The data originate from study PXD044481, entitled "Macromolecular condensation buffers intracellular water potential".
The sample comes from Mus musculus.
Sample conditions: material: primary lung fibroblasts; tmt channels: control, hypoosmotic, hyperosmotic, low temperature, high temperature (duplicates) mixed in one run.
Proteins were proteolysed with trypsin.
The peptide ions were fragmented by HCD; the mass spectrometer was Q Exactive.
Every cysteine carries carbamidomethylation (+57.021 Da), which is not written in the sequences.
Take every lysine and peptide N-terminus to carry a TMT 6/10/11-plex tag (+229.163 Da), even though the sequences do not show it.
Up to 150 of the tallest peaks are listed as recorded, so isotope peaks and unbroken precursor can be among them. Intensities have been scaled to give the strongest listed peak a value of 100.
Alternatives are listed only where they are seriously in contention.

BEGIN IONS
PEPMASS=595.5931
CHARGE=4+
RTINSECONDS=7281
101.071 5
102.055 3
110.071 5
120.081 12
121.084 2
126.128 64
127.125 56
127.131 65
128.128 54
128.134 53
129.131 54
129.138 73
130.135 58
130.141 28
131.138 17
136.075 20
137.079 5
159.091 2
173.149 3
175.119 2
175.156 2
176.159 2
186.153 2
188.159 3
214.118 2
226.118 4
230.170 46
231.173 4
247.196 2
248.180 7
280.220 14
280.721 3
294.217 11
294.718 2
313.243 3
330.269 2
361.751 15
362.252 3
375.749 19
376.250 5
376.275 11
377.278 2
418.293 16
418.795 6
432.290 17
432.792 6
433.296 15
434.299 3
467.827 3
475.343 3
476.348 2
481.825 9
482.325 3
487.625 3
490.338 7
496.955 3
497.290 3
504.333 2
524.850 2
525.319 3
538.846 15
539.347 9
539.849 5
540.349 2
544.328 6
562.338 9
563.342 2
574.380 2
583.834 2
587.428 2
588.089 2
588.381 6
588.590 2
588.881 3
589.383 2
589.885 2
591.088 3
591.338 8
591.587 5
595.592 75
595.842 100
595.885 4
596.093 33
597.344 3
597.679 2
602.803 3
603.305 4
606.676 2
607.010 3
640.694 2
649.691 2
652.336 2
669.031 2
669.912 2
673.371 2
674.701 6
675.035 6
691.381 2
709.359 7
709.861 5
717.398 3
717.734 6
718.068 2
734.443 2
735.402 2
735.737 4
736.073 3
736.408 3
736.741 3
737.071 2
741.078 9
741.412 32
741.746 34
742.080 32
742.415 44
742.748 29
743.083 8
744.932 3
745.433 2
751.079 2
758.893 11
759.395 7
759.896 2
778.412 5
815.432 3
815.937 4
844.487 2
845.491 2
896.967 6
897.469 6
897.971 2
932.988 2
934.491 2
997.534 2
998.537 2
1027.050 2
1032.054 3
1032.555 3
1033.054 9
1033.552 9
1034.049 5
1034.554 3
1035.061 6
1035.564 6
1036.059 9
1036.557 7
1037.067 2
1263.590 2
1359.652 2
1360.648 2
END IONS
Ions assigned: no assignments
Best match: unknown
Measured neutral mass: 2378.343 Da